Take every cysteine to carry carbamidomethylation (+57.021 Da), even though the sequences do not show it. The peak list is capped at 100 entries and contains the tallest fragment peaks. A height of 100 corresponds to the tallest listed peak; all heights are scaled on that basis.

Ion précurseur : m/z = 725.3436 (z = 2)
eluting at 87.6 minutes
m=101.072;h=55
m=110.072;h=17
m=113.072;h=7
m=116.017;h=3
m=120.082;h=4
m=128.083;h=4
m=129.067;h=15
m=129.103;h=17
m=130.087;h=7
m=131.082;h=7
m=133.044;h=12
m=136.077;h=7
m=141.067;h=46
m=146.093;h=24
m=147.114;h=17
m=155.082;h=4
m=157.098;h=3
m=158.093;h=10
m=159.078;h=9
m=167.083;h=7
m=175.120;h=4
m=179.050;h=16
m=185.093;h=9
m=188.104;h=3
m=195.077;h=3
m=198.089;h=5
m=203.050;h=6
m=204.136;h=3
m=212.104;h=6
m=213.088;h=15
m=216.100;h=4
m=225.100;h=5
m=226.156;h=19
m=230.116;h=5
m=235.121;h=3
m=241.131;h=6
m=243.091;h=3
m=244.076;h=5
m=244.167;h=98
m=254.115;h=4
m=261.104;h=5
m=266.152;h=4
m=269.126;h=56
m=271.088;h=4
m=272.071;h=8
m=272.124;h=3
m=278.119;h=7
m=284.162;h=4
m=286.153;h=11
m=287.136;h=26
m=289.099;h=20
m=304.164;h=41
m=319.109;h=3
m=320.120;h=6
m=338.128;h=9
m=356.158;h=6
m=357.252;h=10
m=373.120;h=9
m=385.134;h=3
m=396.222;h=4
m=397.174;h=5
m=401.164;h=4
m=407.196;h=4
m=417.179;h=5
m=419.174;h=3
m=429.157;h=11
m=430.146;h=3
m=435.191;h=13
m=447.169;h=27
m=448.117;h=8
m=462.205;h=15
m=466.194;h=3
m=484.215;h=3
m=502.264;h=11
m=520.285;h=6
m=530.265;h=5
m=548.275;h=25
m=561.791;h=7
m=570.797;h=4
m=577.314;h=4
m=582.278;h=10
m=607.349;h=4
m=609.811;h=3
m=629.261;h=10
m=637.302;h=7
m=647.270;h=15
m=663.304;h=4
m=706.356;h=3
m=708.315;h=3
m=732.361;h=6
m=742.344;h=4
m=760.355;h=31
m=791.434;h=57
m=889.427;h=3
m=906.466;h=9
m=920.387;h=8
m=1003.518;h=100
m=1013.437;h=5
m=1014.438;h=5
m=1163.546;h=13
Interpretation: GTQCPN(+0.98)PSSYIPK (confident, 99%)
Mods: deamidation on N6 | Mass error: +8.3 ppm | Bonds covered: 9 of 12
Peak identities:
mz,ion
101.072,imm. Q
129.103,y_1-H2O
130.087,y_1-NH3
131.082,a_2
133.044,imm. C(cam)
136.077,imm. Y
141.067,b_2-H2O
147.114,y_1
157.098,int PS-CO
159.078,b_2
167.083,int PS-H2O
185.093,int PS
212.104,int TQ-H2O
213.088,int PN(+0.98)
226.156,y_2-H2O
230.116,int TQ
244.167,y_2
254.115,int PSS-H2O
261.104,int QC-CO
269.126,b_3-H2O
272.124,int PSS
287.136,b_3
289.099,int QC
357.252,y_3
373.120,int CPN(+0.98)
396.222,y_7 2+
397.174,int PN(+0.98)PS
419.174,a_4
429.157,b_4-H2O
430.146,b_4-NH3
435.191,int PSSY
447.169,b_4
502.264,y_9 2+
548.275,int PSSYI
582.278,y_10 2+
607.349,y_5
637.302,y_11-H2O 2+
647.270,int PN(+0.98)PSSY
791.434,y_7
906.466,y_8
1003.518,y_9
1163.546,y_10

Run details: Sample organism: Homo sapiens. Protease: trypsin. Note that fragmentation was by HCD.